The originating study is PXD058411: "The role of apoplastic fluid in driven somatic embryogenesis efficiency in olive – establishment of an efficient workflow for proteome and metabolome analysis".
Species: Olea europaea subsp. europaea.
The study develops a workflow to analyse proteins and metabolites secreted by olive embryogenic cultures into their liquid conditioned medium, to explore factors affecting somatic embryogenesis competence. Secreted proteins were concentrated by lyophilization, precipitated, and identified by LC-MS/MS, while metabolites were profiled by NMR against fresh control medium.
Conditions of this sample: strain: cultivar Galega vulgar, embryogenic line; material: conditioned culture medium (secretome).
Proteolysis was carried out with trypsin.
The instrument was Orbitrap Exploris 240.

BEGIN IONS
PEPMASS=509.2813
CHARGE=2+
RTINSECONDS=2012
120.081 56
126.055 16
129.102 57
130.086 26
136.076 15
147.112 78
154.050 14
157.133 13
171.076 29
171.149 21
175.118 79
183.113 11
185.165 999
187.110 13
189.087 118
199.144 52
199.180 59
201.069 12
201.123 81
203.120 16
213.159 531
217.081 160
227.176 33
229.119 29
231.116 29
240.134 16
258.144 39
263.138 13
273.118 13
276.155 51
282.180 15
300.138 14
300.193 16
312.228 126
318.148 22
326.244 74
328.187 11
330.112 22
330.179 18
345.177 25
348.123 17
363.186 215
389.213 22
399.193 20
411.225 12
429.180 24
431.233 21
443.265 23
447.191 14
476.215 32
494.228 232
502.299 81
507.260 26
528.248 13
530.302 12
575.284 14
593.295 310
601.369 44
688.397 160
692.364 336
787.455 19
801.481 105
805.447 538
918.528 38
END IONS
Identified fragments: {"y1": 175.118, "a2": 189.087, "b2": 217.081, "y2-17": 273.118, "y3": 389.213, "y4": 502.299, "y5": 601.369, "y6": 688.397, "y7": 801.481}
Shortlist:
1. SELSVLVDR (fairly high, 90%)
Modifications: none
Molecular formula: C43H76N12O16
Precursor neutral mass: 1016.548 Da